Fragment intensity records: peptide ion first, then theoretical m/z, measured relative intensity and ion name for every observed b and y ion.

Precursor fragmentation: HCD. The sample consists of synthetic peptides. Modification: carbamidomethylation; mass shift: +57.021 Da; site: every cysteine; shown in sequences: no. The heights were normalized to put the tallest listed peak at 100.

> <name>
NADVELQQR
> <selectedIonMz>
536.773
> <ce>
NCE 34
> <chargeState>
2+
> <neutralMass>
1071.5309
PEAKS
175.119 / 20 = y1
186.087 / 56 = b2
301.114 / 28 = b3
303.178 / 15 = y2
400.183 / 4 = b4
431.236 / 18 = y3
529.225 / 2 = b5
544.320 / 48 = y4
673.363 / 74 = y5
772.431 / 57 = y6
887.458 / 100 = y7
958.495 / 7 = y8
END

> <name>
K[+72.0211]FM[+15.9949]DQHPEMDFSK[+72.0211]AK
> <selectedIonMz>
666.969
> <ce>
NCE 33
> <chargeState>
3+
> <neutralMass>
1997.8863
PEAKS
147.113 / 27 = y1
218.150 / 18 = y2
248.117 / 6 = b3(2+)
348.192 / 22 = b2
418.266 / 11 = y3
438.189 / 2 = b6(2+)
495.227 / 8 = b3
505.298 / 11 = y4
562.768 / 21 = y9(2+)
610.254 / 7 = b4
631.298 / 8 = y10(2+)
652.366 / 24 = y5
674.271 / 3 = b10(2+)
695.327 / 5 = y11(2+)
738.313 / 8 = b5
752.840 / 7 = y12(2+)
767.393 / 17 = y6
826.358 / 22 = y13(2+)
875.372 / 10 = b6
898.434 / 27 = y7
899.892 / 20 = y14(2+)
1027.476 / 18 = y8
1124.529 / 100 = y9
1261.588 / 9 = y10
END

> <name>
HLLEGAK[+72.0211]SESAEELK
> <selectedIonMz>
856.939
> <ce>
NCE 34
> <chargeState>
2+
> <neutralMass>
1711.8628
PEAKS
147.113 / 34 = y1
251.150 / 100 = b2
260.197 / 22 = y2
364.234 / 15 = b3
493.277 / 13 = b4
589.319 / 7 = y5
621.336 / 6 = b6
676.351 / 7 = y6
727.344 / 6 = b13(2+)
821.452 / 14 = b7
892.426 / 15 = y8
1220.600 / 15 = y11
1324.638 / 13 = b12
1349.643 / 16 = y12
1453.681 / 18 = b13
1462.727 / 32 = y13
1575.811 / 8 = y14
END

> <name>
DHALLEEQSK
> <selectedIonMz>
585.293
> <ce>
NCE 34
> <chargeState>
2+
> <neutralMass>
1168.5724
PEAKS
147.113 / 7 = y1
234.145 / 15 = y2
253.093 / 100 = b2
275.653 / 1 = b5(2+)
324.130 / 55 = b3
340.174 / 1 = b6(2+)
362.203 / 9 = y3
404.695 / 1 = b7(2+)
437.214 / 19 = b4
468.725 / 1 = b8(2+)
491.246 / 13 = y4
527.780 / 11 = y9(2+)
550.298 / 9 = b5
620.289 / 17 = y5
679.341 / 9 = b6
733.373 / 29 = y6
808.384 / 6 = b7
846.457 / 34 = y7
917.494 / 51 = y8
936.442 / 3 = b8
1023.474 / 1 = b9
END

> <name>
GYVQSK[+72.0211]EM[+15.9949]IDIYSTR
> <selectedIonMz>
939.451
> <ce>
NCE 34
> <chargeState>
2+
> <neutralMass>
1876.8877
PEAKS
175.119 / 100 = y1
221.092 / 34 = b2
363.199 / 26 = y3
526.262 / 30 = y4
639.346 / 27 = y5
754.373 / 17 = y6
1014.492 / 16 = y8
1124.529 / 15 = b9
1143.535 / 14 = y9
1430.683 / 16 = y11
END

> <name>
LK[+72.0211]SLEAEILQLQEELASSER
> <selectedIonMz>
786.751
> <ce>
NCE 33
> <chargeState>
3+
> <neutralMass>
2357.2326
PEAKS
175.119 / 57 = y1
201.123 / 11 = b3(2+)
314.207 / 30 = b2
391.194 / 36 = y3
401.239 / 14 = b3
478.226 / 73 = y4
478.769 / 15 = b8(2+)
549.263 / 47 = y5
662.347 / 40 = y6
714.403 / 15 = b6
791.389 / 52 = y7
843.446 / 58 = b7
920.432 / 100 = y8
956.530 / 39 = b8
1048.491 / 86 = y9
1161.575 / 71 = y10
1289.633 / 37 = y11
END

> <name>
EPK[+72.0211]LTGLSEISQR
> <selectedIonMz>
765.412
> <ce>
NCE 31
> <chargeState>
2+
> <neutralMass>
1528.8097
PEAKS
175.119 / 43 = y1
227.103 / 3 = b2
303.178 / 11 = y2
360.188 / 1 = y6(2+)
390.210 / 33 = y3
427.219 / 24 = b3
495.764 / 1 = y9(2+)
503.294 / 18 = y4
540.303 / 5 = b4
632.336 / 17 = y5
641.350 / 1 = b5
652.364 / 3 = y11(2+)
698.372 / 3 = b6
700.891 / 2 = y12(2+)
719.368 / 54 = y6
832.452 / 14 = y7
889.474 / 93 = y8
898.488 / 1 = b8
990.521 / 100 = y9
1103.605 / 45 = y10
1140.615 / 1 = b10
1303.722 / 7 = y11
END

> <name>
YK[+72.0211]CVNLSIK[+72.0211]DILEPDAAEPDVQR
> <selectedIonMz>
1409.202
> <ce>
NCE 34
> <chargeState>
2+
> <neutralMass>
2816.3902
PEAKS
175.119 / 21 = y1
303.178 / 12 = y2
364.187 / 31 = b2
402.246 / 53 = y3
517.273 / 8 = y4
614.326 / 71 = y5
670.328 / 7 = y12(2+)
743.368 / 8 = y6
814.405 / 10 = y7
885.442 / 53 = y8
1097.522 / 100 = y10
1226.565 / 16 = y11
1339.649 / 18 = y12
1452.733 / 12 = y13
1567.760 / 13 = y14
1767.876 / 15 = y15
END

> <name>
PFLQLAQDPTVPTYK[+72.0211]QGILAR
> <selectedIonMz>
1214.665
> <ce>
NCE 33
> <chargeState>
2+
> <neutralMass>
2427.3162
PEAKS
175.119 / 20 = y1
245.128 / 50 = b2
246.156 / 2 = y2
358.213 / 29 = b3
359.240 / 5 = y3
486.271 / 32 = b4
529.346 / 5 = y5
599.355 / 13 = b5
657.404 / 4 = y6
670.392 / 7 = b6
798.451 / 5 = b7
857.520 / 4 = y7
913.478 / 6 = b8
1020.584 / 4 = y8
1121.631 / 2 = y9
1218.684 / 67 = y10
1317.753 / 6 = y11
1418.800 / 4 = y12
1515.853 / 100 = y13
1630.880 / 12 = y14
1758.938 / 7 = y15
1829.976 / 9 = y16
1943.060 / 5 = y17
END